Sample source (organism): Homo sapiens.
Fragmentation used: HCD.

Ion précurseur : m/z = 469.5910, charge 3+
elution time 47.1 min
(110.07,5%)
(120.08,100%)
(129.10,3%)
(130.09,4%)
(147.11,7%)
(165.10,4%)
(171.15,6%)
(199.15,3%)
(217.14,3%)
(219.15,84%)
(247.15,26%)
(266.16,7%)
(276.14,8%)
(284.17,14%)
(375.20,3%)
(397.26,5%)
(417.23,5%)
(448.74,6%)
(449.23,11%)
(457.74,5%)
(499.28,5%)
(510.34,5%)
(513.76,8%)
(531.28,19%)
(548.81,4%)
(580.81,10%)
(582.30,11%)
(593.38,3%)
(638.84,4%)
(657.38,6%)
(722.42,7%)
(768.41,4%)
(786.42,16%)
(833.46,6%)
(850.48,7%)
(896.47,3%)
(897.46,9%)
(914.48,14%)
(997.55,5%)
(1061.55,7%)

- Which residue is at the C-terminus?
  The residue is lysine (K).

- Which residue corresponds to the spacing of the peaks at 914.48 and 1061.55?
  The spacing of 147.07 matches phenylalanine (F), whose residue mass is 147.07.

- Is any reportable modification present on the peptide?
  Yes, namely oxidation on M7.

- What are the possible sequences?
  FVVFQEM(ox)LLHK
Assignment confidence: 0.99

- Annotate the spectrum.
  147.11: y1
284.17: y2
397.26: y3
510.34: y4
657.38: y5
786.42: y6
914.48: y7
457.74: y7++
1061.55: y8
531.28: y8++
580.81: y9++
247.15: b2
129.10: y1-H2O
130.09: y1-NH3
266.16: y2-H2O
593.38: y5-CH4SO
722.42: y6-CH4SO
768.41: y6-H2O
850.48: y7-CH4SO
896.47: y7-H2O
897.46: y7-NH3
448.74: y7-H2O++
449.23: y7-NH3++
997.55: y8-CH4SO
499.28: y8-CH4SO++
548.81: y9-CH4SO++
219.15: a2
171.15: internal-VV-CO
199.15: internal-VV
276.14: internal-FQ
375.20: internal-VFQ
110.07: imm H
120.08: imm F

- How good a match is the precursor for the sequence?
  The computed m/z is 469.5882; the error is therefore +5.9 ppm.